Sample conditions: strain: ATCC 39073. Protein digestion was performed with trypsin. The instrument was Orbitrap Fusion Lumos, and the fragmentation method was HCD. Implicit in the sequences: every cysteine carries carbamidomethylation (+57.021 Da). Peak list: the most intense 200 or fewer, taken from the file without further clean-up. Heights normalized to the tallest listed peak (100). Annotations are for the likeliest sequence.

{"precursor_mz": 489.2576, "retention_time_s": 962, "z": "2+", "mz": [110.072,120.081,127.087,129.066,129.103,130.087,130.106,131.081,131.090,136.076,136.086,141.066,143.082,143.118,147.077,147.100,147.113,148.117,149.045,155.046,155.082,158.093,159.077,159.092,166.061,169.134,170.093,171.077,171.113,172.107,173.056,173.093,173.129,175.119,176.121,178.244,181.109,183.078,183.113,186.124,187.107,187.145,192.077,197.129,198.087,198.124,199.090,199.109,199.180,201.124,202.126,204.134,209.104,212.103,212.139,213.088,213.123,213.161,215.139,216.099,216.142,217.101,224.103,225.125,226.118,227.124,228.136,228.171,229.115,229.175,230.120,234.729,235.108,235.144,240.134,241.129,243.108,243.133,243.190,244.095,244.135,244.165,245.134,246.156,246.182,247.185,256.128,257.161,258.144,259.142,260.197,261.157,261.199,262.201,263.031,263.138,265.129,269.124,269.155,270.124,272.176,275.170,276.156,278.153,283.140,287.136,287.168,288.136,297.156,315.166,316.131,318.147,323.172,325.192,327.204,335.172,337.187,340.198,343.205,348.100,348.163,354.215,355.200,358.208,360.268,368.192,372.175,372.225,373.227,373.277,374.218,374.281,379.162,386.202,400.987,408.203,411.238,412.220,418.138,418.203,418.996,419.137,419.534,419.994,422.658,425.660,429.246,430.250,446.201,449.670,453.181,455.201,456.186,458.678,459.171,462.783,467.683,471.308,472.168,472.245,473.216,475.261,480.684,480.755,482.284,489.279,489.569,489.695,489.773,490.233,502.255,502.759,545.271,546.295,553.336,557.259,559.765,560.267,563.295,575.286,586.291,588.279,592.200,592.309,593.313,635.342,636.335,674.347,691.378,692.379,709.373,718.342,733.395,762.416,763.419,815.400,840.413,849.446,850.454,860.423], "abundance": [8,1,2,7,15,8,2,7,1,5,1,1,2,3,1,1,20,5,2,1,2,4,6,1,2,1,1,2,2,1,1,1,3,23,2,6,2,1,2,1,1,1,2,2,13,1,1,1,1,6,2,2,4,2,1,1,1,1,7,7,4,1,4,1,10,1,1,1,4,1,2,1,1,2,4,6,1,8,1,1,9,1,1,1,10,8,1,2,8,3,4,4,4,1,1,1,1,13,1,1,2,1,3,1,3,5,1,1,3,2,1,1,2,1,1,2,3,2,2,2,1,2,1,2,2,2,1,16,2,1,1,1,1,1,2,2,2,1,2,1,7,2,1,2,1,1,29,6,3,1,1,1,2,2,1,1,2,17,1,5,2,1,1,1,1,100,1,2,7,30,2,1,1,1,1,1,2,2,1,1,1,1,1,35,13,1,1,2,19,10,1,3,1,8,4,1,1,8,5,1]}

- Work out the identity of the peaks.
  m/z 127.087: GP-CO internal
m/z 129.066: b2
m/z 129.103: y1-H2O
m/z 130.087: y1-NH3
m/z 130.106: y1-H2O iso1
m/z 131.081: AS-CO internal
m/z 131.090: y1-NH3 iso1
m/z 136.076: imm Y
m/z 141.066: AS-H2O internal
m/z 143.118: AV-CO internal
m/z 147.113: y1
m/z 148.117: y1 iso1
m/z 155.082: GP internal
m/z 159.077: AS internal
m/z 171.113: AV internal
m/z 198.087: b3-H2O
m/z 198.124: PQ-CO internal
m/z 199.090: b3-H2O iso1
m/z 216.099: b3
m/z 217.101: b3 iso1
m/z 226.118: PQ internal
m/z 227.124: PQ internal iso1
m/z 235.144: VY-CO internal
m/z 257.161: y2-H2O
m/z 258.144: y2-NH3
m/z 259.142: a4
m/z 263.138: VY internal
m/z 269.124: b4-H2O
m/z 275.170: y2
m/z 283.140: GPQ internal
m/z 287.136: b4
m/z 318.147: YGP internal
m/z 354.215: y3-H2O
m/z 355.200: y3-NH3
m/z 358.208: a5
m/z 368.192: b5-H2O
m/z 372.225: y3
m/z 373.227: y3 iso1
m/z 386.202: b5
m/z 411.238: y4-H2O
m/z 412.220: y4-NH3
m/z 429.246: y4
m/z 430.250: y4 iso1
m/z 446.201: YGPQ internal
m/z 575.286: y5-NH3
m/z 588.279: b7-H2O
m/z 592.309: y5
m/z 593.313: y5 iso1
m/z 674.347: y6-NH3
m/z 691.378: y6
m/z 692.379: y6 iso1
m/z 762.416: y7
m/z 763.419: y7 iso1
m/z 849.446: y8
m/z 850.454: y8 iso1

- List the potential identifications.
  GASAVYGPQK 99%

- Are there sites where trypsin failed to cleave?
  Missed sites: 0.

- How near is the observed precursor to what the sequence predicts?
  By calculation the m/z is 489.2562, which means an error of +2.9 ppm.